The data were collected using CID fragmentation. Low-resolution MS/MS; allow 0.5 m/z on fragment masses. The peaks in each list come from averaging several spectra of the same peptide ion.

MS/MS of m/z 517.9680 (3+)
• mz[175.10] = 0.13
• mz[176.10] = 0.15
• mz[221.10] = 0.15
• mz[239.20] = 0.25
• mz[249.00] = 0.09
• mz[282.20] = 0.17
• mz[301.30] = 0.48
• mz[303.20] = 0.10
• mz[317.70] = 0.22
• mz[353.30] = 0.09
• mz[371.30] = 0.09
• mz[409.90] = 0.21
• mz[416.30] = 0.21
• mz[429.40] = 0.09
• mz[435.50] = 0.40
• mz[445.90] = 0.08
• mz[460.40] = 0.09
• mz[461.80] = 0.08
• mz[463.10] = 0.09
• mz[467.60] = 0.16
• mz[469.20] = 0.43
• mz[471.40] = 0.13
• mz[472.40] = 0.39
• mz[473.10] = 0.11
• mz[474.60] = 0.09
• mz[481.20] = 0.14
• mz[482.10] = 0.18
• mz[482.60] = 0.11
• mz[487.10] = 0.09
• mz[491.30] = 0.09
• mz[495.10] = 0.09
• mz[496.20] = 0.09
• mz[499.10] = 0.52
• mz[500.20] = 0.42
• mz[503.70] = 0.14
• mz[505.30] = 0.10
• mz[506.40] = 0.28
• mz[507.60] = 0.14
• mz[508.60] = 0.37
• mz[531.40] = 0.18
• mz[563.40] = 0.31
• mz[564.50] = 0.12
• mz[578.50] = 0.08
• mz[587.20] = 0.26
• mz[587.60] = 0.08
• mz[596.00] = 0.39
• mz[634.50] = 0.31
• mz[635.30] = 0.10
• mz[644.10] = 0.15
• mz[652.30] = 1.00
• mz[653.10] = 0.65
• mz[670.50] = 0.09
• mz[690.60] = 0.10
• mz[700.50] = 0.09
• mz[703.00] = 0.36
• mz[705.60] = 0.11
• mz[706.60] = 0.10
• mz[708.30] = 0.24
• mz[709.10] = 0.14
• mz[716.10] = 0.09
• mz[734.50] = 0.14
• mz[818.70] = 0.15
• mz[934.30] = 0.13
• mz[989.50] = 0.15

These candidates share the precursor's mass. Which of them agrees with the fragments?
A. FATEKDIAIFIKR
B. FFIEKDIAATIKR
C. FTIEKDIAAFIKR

FTIEKDIAAFIKR, labeled C. Ion matches (b and y): 8 for A, 6 for B and 21 for C.

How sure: very high
Assigned peaks: y1 (175.10) | a2 (221.10) | b2 (249.00) | y2 (303.20) | y6(2+) (353.30) | y7(2+) (409.90) | y3 (416.30) | y11(3+) (435.50) | y8(2+) (467.60) | y12(3+) (469.20) | b4 (491.30) | y9(2+) (531.40) | y4 (563.40) | y4 iso1 (564.50) | y10(2+) (596.00) | y5 (634.50) | y11(2+) (652.30) | y12(2+) (703.00) | y6 (705.60) | b6 (734.50) | y7 (818.70) | b9 (989.50)